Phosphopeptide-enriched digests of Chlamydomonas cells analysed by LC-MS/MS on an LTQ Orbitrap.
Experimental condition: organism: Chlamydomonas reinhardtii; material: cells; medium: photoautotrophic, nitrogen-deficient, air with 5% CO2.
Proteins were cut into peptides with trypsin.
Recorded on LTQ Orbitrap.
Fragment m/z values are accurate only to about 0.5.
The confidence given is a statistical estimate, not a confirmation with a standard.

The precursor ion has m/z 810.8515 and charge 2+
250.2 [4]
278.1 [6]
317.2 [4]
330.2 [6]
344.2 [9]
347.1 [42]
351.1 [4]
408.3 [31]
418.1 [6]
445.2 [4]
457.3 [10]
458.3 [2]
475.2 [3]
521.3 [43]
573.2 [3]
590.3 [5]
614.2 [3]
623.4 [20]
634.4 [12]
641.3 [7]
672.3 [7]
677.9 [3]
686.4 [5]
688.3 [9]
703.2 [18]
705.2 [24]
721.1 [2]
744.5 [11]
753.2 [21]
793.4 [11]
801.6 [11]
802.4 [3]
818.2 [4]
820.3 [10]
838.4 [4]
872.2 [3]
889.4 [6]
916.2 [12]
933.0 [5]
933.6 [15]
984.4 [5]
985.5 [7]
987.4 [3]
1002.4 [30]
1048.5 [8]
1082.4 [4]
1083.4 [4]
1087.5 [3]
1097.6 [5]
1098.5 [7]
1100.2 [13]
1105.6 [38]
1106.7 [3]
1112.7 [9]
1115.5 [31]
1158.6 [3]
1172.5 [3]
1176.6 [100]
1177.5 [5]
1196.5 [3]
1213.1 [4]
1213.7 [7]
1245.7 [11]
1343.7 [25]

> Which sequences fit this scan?
NYS(+79.97)AGDLDAILGGM(+15.99)K (99%)

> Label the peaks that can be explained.
351.1 is y3 +GM(+15.99)K, 408.3 is y4 +G, 521.3 is y5 +L, 634.4 is y6 +I, 820.3 is y8 +DA, 933.6 is y9 +L, 1048.5 is y10 +D, 1105.6 is y11 +G, 1176.6 is y12 +A, 1343.7 is y13 +S(+79.97), 672.3 is y13^2+, 278.1 is b2 +NY, 445.2 is b3 +S(+79.97), 573.2 is b5 +AG, 688.3 is b6 +D, 916.2 is b8 +LD, 987.4 is b9 +A, 1213.7 is b11 +IL, 1087.5 is y11-H2O, 1158.6 is y12-H2O, 1245.7 is y13-H3PO4, 623.4 is y13-H3PO4^2+, 347.1 is b3-H3PO4, 418.1 is b4-H3PO4, 475.2 is b5-H3PO4, 590.3 is b6-H3PO4, 703.2 is b7-H3PO4, 818.2 is b8-H3PO4, 889.4 is b9-H3PO4, 1002.4 is b10-H3PO4, 1082.4 is b10-H2O, 1083.4 is b10-NH3, 1115.5 is b11-H3PO4, 1196.5 is b11-NH3, 1172.5 is b12-H3PO4, 250.2 is a2, 705.2 is y7 or y14-H3PO4^2+, 1106.7 is y11 isotope, 1177.5 is y12 isotope

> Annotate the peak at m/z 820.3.
m/z 820.3 is y8: the last 8 residues (DAILGGMK), charge 1+.

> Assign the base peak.
You are looking at y12 at m/z 1176.6, which corresponds to the last 12 residues (AGDLDAILGGMK), charge 1+.

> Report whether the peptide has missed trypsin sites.
Zero.